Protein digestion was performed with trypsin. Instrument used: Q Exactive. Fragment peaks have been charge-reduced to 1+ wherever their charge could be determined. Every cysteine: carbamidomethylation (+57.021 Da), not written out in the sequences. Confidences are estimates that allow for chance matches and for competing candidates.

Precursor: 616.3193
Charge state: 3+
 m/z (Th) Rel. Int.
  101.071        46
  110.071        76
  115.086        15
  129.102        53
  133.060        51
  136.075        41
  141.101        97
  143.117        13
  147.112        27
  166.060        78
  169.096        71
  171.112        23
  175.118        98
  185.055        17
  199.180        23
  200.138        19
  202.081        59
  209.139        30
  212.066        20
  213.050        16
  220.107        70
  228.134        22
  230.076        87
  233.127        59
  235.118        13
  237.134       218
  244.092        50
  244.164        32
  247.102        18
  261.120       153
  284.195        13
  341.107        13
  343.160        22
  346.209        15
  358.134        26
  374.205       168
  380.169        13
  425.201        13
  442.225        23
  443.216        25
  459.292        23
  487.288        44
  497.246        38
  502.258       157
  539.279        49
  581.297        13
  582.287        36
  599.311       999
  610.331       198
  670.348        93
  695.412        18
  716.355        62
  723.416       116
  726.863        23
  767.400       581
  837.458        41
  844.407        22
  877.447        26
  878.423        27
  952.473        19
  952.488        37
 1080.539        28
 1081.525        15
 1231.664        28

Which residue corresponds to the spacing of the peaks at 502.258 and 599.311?
Observed difference: 97.053. Matching residue: proline (P). Residue mass: 97.053.

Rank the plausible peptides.
VHPYLINDQPAPPTER 99%

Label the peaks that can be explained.
175.118: y(1) +R, 502.258: y(4) +PTE, 599.311: y(5) +P, 670.348: y(6) +A, 767.400: y(7) +P, 237.134: b(2) +VH, 497.246: b(4) +PY, 610.331: b(5) +L, 723.416: b(6) +I, 837.458: b(7) +N, 952.488: b(8) +D, 1080.539: b(9) +Q, 581.297: y(5)-18, 582.287: y(5)-17, 877.447: y(8)-18, 878.423: y(8)-17, 209.139: a(2), 141.101: int PA-28, 169.096: int PA, 200.138: int IN-28, 202.081: int ND-28, 228.134: int IN, 230.076: int ND, 233.127: int PY-28, 235.118: int HP, 244.092: int DQ, 261.120: int PY, 343.160: int IND, 358.134: int NDQ, 374.205: int PYL, 425.201: int PPTE, 487.288: int PYLI, 716.355: int PYLIND, 101.071: immonium Q, 110.071: immonium H, 136.075: immonium Y

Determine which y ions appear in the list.
y1, y4, y5, y6 and y7.

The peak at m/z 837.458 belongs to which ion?
The signal at m/z 837.458 is annotated b(7): the first 7 residues (VHPYLIN), charge 1+.

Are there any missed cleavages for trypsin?
No missed cleavages.